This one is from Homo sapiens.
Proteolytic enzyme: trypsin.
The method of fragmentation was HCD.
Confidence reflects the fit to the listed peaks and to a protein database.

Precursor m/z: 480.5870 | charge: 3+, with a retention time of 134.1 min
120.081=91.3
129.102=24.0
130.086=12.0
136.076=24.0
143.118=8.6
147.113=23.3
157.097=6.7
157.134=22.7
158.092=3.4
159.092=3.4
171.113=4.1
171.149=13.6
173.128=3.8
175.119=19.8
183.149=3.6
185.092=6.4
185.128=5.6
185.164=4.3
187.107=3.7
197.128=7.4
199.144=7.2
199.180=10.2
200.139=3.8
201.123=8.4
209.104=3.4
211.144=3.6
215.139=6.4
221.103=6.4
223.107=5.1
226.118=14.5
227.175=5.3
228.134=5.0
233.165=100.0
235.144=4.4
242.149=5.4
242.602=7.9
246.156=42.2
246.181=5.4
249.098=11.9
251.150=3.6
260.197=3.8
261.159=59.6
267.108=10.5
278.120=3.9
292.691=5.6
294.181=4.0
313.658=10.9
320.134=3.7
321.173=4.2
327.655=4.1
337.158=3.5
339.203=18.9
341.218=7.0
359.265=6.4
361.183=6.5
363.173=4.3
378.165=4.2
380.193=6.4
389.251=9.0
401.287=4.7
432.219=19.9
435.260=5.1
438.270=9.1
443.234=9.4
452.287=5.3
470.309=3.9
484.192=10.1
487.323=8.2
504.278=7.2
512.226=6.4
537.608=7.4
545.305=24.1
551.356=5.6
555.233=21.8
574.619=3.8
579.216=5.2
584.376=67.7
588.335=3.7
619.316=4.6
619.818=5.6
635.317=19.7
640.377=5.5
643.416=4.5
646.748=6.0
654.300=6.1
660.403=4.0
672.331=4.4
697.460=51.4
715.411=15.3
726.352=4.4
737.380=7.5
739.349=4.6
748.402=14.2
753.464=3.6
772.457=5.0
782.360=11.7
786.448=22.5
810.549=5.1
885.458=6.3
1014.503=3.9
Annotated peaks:
- 175.119: y(1) +R
- 246.156: y(2) +A
- 361.183: y(3) +D
- 432.219: y(4) +A
- 545.305: y(5) +L
- 715.411: y(7) +GL
- 786.448: y(8) +A
- 337.158: b(3) +(+43.01)-HVG
- 484.192: b(4) +M(+15.99)
- 242.602: b(4) 2+
- 555.233: b(5) +A
- 278.120: b(5) 2+
- 654.300: b(6) +V
- 327.655: b(6) 2+
- 363.173: b(7) 2+ +A
- 782.360: b(8) +G
- 158.092: y(1)-NH3
- 640.377: y(6)-H2O
Suggested sequence: (+43.01)-HVGM(+15.99)AVAGLLADAR, fairly confident
PTMs: carbamylation on the N-terminus and oxidation on M4; Theoretical neutral mass: 1438.7351 Da; Error: +2.8 ppm; Share of listed intensity explained: 20%; Protein: Proteasome subunit alpha type-3 (PSMA3, P25788); Residues: 73-86; Precursor neutral mass: 1438.739 Da; Residues whose order the peaks leave open: H1-G3